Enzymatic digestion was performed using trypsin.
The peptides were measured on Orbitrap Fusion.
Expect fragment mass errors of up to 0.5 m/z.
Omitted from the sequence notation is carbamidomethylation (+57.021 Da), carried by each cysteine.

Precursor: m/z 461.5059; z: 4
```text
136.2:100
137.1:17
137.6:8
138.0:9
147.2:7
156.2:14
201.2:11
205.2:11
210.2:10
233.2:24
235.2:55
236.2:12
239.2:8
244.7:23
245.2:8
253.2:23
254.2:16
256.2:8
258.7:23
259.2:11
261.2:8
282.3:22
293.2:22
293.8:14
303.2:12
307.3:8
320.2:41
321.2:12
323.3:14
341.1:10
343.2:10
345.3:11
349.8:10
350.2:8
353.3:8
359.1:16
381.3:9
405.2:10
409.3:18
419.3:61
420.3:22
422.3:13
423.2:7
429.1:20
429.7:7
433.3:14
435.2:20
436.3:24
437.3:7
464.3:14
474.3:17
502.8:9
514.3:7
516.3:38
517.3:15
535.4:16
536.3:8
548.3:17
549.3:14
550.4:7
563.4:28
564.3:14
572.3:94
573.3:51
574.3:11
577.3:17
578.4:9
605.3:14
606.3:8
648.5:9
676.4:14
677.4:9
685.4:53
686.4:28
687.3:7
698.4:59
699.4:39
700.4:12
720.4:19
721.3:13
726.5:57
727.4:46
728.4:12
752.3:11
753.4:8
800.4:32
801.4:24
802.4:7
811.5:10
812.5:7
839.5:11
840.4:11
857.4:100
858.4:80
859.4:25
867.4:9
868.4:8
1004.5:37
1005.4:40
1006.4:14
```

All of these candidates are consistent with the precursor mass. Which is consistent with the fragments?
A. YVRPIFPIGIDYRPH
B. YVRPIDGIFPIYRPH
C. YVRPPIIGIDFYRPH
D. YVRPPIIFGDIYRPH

YVRPPIIFGDIYRPH, listed as D. The number of matched b and y ions is 19 for A, 18 for B, 19 for C and 23 for D.

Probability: 99%
Interpreted peaks:
mz,ion
136.2,imm. Y
156.2,y1
210.2,b3²⁺
235.2,a2
253.2,y2
258.7,b4²⁺
307.3,b5²⁺
409.3,y3
419.3,b3
502.8,y8²⁺
516.3,b4
517.3,b4 iso1
572.3,y4
685.4,y5
686.4,y5 iso1
726.5,b6
800.4,y6
839.5,b7 or y7-H2O
840.4,y14²⁺ or y7-NH3
857.4,y7
1004.5,y8